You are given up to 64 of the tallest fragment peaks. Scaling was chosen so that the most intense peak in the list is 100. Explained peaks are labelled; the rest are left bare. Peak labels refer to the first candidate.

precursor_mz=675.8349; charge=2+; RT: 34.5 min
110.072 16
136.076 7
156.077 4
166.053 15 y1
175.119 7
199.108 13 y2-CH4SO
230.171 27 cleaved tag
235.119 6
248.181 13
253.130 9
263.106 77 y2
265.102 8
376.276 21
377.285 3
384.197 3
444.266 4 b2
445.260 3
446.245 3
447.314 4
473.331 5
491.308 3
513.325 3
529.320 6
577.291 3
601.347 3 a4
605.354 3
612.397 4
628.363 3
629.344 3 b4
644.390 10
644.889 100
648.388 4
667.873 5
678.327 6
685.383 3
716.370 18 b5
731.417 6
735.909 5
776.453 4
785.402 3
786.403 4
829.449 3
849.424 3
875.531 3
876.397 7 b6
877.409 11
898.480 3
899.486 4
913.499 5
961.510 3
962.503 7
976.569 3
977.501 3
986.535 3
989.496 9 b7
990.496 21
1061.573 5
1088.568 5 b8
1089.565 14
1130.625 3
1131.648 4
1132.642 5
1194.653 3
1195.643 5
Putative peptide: [+229.1629]-VDGQSC[+57.0215]LVPM[+15.9949]
How sure: firm, 98%
Could also be: none
Mods: a TMT 6/10/11-plex tag on the N-terminus, carbamidomethylation on C6 and oxidation on M10
Formula: C53[13C]4H96N13[15N]O19S2
Theoretical neutral mass: 1349.6522 Da
Precursor error: +2.2 ppm
Explained intensity: 31%
Cleavages seen: 7 of 9
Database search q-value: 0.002
Measured neutral mass: 1349.655 Da
Termini: one end was not made by the enzyme

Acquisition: Sampled organism(s): Rattus norvegicus. Enzyme used for proteolysis: trypsin. Note that the data were acquired on Q Exactive HF with HCD fragmentation.